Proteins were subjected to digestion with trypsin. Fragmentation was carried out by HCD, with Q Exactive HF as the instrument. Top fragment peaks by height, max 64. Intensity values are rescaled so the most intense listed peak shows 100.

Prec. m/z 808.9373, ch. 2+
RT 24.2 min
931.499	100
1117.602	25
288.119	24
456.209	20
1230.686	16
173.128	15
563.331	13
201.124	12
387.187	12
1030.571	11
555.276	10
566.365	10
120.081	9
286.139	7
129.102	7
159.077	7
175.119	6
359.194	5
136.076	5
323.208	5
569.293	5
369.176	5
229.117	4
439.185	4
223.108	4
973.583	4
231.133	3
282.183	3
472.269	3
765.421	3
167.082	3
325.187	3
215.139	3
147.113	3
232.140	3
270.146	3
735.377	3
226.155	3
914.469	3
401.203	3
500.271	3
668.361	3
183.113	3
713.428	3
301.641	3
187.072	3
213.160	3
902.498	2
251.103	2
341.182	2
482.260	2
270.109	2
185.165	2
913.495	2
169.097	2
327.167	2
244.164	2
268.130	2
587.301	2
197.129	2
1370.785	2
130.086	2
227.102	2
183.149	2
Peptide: TGEVLSVPVGDAFLGR (near certain)
Monoisotopic mass: 1615.8570 Da
Cleavages seen: 10 of 15
Measured neutral mass: 1615.860 Da
Marked peaks:
931.499	100 [y9]
1117.602	25 [y11]
288.119	24 [b3]
456.209	20 [unassigned]
1230.686	16 [y12]
173.128	15 [internal LS-CO]
563.331	13 [y5]
201.124	12 [internal LS]
387.187	12 [b4]
1030.571	11 [y10]
555.276	10 [unassigned]
566.365	10 [unassigned]
120.081	9 [imm F]
286.139	7 [internal GEV]
129.102	7 [unassigned]
159.077	7 [b2]
175.119	6 [y1]
359.194	5 [a4]
136.076	5 [unassigned]
323.208	5 [unassigned]
569.293	5 [b6-H2O]
369.176	5 [b4-H2O]
229.117	4 [internal EV]
439.185	4 [unassigned]
223.108	4 [unassigned]
973.583	4 [unassigned]
231.133	3 [unassigned]
282.183	3 [unassigned]
472.269	3 [unassigned]
765.421	3 [b8-H2O]
167.082	3 [unassigned]
325.187	3 [unassigned]
215.139	3 [unassigned]
147.113	3 [unassigned]
232.140	3 [y2]
270.146	3 [unassigned]
735.377	3 [y7]
226.155	3 [unassigned]
914.469	3 [y9-NH3]
401.203	3 [unassigned]
500.271	3 [b5]
668.361	3 [b7-H2O]
183.113	3 [internal LS-H2O]
713.428	3 [unassigned]
301.641	3 [unassigned]
187.072	3 [internal GE]
213.160	3 [internal VL]
902.498	2 [unassigned]
251.103	2 [unassigned]
341.182	2 [unassigned]
482.260	2 [b5-H2O]
270.109	2 [b3-H2O]
185.165	2 [internal VL-CO]
913.495	2 [y9-H2O]
169.097	2 [unassigned]
327.167	2 [unassigned]
244.164	2 [unassigned]
268.130	2 [internal GEV-H2O]
587.301	2 [b6]
197.129	2 [internal VP]
1370.785	2 [unassigned]
130.086	2 [unassigned]
227.102	2 [unassigned]
183.149	2 [unassigned]